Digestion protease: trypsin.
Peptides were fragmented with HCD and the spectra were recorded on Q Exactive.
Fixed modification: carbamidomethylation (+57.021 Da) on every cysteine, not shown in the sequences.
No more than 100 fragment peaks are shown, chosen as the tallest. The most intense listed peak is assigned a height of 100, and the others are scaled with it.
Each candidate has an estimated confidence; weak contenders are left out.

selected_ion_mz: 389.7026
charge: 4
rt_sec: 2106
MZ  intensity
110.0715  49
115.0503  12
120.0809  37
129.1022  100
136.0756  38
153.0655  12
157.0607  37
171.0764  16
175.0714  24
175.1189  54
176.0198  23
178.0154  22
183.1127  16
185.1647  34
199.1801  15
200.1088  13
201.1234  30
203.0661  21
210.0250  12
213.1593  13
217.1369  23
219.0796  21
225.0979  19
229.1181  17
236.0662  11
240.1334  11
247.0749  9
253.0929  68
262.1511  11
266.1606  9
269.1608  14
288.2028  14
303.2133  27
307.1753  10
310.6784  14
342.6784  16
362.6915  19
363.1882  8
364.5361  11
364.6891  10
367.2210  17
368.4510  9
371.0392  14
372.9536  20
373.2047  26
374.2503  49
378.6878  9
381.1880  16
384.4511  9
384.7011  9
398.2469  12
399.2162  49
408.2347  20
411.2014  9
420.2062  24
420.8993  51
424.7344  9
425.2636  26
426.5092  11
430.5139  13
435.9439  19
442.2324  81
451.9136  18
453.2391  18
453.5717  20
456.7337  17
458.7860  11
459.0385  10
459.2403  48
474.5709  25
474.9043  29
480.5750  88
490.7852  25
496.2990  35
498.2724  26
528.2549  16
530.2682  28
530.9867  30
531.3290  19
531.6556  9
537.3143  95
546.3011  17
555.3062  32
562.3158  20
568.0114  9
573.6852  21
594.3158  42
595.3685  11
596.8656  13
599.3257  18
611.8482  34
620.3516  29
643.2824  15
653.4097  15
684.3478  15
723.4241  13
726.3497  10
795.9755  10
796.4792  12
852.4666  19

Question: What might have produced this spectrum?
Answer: SDMLEKEQVAHIR
Assignment confidence: firm
Other candidates: none

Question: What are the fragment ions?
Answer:
m/z 175.1189: y1
m/z 110.0715: imm H
m/z 496.2990: y4
m/z 611.8482: y10²⁺
m/z 555.3062: y9²⁺
m/z 425.2636: y3
m/z 490.7852: y8²⁺
m/z 175.0714: a2
m/z 203.0661: b2
m/z 408.2347: y10³⁺
m/z 852.4666: y7
m/z 451.9136: y11³⁺
m/z 546.3011: y9-H2O²⁺
m/z 288.2028: y2
m/z 723.4241: y6
m/z 595.3685: y5

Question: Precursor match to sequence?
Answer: The error is -0.7 ppm, given a calculated m/z of 389.7029.

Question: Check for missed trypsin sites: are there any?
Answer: Missed after K6; count 1.

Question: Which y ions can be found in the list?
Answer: y1, y2, y3, y4, y5, y6, y7, y8, y9, y10 and y11.

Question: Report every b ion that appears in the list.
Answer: b2.